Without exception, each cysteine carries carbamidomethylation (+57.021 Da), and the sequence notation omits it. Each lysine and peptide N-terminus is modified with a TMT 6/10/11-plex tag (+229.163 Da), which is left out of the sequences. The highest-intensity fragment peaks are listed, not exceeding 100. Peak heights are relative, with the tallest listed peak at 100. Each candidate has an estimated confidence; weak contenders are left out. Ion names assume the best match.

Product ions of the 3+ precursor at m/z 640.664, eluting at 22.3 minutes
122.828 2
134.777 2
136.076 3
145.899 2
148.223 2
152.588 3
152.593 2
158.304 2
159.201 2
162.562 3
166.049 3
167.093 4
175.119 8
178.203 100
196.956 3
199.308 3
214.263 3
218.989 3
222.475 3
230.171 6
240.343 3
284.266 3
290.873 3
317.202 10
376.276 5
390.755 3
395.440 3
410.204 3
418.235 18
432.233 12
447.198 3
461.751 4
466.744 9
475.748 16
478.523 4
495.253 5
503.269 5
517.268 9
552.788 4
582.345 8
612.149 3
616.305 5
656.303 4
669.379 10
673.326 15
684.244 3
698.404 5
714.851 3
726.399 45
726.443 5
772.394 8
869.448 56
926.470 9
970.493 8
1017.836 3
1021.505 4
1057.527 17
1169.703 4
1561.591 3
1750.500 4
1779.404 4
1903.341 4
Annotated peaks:
y1 +R 175.119
y5 616.305
y6 +G 673.326
y7 +V 772.394
y8 +P 869.448
y9 +T 970.493
y10 +S 1057.527
b1 +S 317.202
b4 +PPA 582.345
b5 +S 669.379
b6 +G 726.399
b7^2 +H 432.233
b8^2 +S 475.748
y6-NH3 656.303
b8-H2O^2 466.744
b9-H2O^2 517.268
a6 698.404
PPASG internal 410.204
intact tag 230.171
Best match: SPPASGHSTPVGPTQDR (firm)
PTMs: only the fixed ones
Elemental formula: C78[13C]4H131N24[15N]O28
Calculated monoisotopic mass: 1918.9700 Da
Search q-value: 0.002
Protein: Protein phosphatase Slingshot homolog 3 (Ssh3, Q8K330)
Location: 9-25
Measured neutral mass: 1918.970 Da

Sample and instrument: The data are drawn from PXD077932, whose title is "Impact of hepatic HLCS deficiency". The biological material was derived from Mus musculus. Conditions of this sample: run type: fraction series; material: liver; genotype: Hlcs floxed; time: 24 h fasted; tmt mix: eGFP-injected control and iCre-injected Hlcs liver knockout; fraction: 10. Proteolytic enzyme: trypsin. Precursors were fragmented using HCD; instrument: Orbitrap Fusion Lumos.